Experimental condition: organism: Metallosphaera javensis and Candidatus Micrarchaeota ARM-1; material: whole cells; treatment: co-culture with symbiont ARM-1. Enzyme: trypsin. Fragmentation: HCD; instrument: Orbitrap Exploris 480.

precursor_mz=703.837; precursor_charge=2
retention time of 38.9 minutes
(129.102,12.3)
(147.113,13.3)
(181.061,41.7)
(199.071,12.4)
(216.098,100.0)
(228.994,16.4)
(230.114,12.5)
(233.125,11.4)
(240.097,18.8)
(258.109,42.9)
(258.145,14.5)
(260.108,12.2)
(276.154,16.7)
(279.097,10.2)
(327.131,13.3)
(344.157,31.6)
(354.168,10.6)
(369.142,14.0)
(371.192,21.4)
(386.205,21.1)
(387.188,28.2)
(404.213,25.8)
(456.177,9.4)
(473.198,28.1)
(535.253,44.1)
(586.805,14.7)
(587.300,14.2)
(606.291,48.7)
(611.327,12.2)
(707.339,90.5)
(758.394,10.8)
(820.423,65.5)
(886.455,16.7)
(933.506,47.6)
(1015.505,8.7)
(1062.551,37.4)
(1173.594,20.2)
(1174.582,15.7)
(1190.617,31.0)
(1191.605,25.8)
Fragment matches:
* 611.33 = y5
* 758.39 = y6 +F
* 886.46 = y7 +Q
* 1015.51 = y8 +E
* 279.10 = b2 +YD
* 371.19 = y6-NH3++
Best match: YDLEQFHEAVR
Certainty: 0.90
Lower-ranked matches: none found
Mods: none
Molecular formula: C63H91N17O20
Theoretical neutral mass: 1405.6626 Da
Order not shown by the fragments: Y1-D2, H7-R11